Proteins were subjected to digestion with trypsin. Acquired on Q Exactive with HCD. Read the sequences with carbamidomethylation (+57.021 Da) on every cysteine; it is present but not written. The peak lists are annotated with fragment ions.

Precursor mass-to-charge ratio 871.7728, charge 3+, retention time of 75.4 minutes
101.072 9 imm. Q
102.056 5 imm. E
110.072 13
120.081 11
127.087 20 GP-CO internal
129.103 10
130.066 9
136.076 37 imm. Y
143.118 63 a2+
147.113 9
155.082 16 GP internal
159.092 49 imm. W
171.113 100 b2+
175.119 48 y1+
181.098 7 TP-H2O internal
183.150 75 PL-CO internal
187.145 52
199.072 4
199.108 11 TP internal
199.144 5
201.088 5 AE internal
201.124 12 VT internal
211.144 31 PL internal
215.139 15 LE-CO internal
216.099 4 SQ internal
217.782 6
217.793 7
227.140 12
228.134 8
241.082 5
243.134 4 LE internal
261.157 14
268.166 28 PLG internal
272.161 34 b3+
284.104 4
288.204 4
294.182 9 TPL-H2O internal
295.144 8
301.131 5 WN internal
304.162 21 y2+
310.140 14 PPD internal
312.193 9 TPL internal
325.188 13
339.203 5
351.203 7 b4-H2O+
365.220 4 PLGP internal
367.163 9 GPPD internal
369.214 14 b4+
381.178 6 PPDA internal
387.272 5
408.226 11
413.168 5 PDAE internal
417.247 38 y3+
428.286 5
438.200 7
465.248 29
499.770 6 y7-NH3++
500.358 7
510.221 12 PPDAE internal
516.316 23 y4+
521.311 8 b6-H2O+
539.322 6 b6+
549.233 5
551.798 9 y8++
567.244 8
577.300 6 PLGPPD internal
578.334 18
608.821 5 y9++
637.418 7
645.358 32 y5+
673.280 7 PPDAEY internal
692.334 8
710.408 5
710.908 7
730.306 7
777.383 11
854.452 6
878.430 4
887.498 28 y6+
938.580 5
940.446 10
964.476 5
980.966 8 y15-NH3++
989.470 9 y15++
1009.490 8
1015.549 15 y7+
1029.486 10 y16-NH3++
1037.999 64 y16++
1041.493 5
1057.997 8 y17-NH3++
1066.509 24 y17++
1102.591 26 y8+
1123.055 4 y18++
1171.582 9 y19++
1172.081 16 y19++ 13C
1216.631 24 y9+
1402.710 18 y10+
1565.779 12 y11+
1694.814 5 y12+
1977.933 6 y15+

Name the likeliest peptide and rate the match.
* AVTPLGPPDAEYWNSQK[GG]EVLER (confidence 0.99)

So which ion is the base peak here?
m/z 171.113 = b2+; the first 2 residues (AV), charge 1+.